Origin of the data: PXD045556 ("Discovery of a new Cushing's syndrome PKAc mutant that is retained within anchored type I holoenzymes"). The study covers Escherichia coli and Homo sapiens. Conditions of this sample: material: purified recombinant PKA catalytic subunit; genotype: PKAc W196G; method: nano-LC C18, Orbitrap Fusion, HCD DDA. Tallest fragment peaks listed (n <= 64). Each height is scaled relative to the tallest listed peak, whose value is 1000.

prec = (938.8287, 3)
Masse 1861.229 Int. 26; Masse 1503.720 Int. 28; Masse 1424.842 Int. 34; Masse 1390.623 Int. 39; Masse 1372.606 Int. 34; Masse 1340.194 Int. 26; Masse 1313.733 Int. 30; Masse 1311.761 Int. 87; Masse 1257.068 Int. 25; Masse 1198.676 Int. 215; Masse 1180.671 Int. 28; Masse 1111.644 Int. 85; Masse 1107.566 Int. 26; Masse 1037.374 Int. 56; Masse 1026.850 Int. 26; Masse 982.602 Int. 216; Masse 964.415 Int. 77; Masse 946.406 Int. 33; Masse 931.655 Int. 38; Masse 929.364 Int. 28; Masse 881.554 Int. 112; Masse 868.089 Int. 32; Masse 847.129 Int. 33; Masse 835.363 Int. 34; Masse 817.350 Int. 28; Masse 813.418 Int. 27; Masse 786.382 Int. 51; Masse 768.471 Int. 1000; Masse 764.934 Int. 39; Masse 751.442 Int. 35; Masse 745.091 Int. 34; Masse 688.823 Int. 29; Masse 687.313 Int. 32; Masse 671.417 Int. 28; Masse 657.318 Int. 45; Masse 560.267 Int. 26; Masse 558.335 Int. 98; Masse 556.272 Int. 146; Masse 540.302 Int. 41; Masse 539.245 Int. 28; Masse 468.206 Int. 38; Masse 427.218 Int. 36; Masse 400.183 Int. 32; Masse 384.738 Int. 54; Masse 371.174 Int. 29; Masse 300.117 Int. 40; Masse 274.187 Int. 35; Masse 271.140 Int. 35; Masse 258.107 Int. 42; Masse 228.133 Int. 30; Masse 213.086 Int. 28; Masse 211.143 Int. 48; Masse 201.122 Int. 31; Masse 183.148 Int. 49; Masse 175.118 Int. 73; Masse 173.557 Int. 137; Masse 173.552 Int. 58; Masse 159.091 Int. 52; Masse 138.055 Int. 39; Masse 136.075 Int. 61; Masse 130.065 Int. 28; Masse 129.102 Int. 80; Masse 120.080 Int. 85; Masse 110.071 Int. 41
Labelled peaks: imm. F at 120.080, y1 at 175.118, internal PL-CO at 183.148, internal VT at 201.122, internal PL at 211.143, internal QV at 228.133, internal QE at 258.107, b3 at 271.140, y2 at 274.187, internal C[+57.0215]PL at 371.174, y7++ at 384.738, b4 at 400.183, internal PLSE at 427.218, b6-NH3 at 539.245, internal PLSEL at 540.302, b6 at 556.272, y5 at 558.335, b7 at 657.318, y6 at 671.417, y7-NH3 at 751.442, y7 at 768.471, b8-H2O at 786.382, y8 at 881.554, b9-H2O at 946.406, b9 at 964.415, y9 at 982.602, y10 at 1111.644, y11-H2O at 1180.671, y11 at 1198.676, y12 at 1311.761, b13-H2O at 1372.606, b13 at 1390.623, y13 at 1424.842, b14 at 1503.720
Proposed peptide: AAQEGVTFC[+57.0215]PLSELLSETLPLGQVVR 0.99
Calculated mass: 2813.4633 Da
Intensity explained: 72%
Cleavages seen: 16 of 25
Neutral mass: 2813.464 Da